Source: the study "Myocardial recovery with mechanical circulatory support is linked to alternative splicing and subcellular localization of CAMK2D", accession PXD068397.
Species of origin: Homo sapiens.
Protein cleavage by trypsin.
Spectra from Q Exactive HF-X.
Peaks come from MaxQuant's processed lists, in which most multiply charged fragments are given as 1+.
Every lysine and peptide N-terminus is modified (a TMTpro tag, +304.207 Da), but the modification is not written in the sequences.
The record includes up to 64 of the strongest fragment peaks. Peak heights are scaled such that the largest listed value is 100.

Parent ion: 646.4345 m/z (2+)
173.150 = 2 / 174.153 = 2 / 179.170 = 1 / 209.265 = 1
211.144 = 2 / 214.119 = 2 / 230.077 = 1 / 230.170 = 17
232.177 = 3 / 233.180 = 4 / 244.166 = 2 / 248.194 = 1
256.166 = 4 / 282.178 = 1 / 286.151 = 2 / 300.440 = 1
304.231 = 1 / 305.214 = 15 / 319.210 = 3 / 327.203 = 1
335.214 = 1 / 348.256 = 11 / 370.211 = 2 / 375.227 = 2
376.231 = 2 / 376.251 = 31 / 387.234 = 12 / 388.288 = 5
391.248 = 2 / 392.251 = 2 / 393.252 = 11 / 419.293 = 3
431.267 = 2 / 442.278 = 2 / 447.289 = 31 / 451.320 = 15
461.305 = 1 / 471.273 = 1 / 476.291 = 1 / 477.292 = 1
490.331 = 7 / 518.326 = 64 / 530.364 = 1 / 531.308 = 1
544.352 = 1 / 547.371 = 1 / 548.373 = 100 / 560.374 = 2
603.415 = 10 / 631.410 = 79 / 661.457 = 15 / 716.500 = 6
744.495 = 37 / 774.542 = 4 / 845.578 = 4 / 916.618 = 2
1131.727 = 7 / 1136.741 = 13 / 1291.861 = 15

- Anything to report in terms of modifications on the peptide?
  Modifications to report: none.

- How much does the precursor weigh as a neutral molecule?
  By the relation M = (m/z − 1.00728) × 2, M is 1290.854 Da.

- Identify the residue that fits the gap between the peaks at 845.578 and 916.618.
  The distance between the peaks is 71.040, which fits the residue mass of alanine (A), 71.037.

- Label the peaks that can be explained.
  451.320  y_1
548.373  y_2
661.457  y_3
774.542  y_4
845.578  y_5
916.618  y_6
376.251  b_1
447.289  b_2
518.326  b_3
631.410  b_4
744.495  b_5
530.364  y_2-H2O
348.256  a_1
419.293  a_2
490.331  a_3
603.415  a_4
716.500  a_5
1291.861  p
211.144  LP internal
256.166  AAL internal
305.214  whole tag

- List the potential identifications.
  AAALLPK
Confidence in the match: 0.99

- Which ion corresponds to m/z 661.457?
  Peak at m/z 661.457, assigned y_3: the last 3 residues (LPK), charge 1+.

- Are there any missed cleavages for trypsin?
  There are none.

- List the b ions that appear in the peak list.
  b1, b2, b3, b4 and b5.

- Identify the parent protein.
  Bifunctional heparan sulfate N-deacetylase/N-sulfotransferase 1 (NDST1, P52848), residues 690 to 696.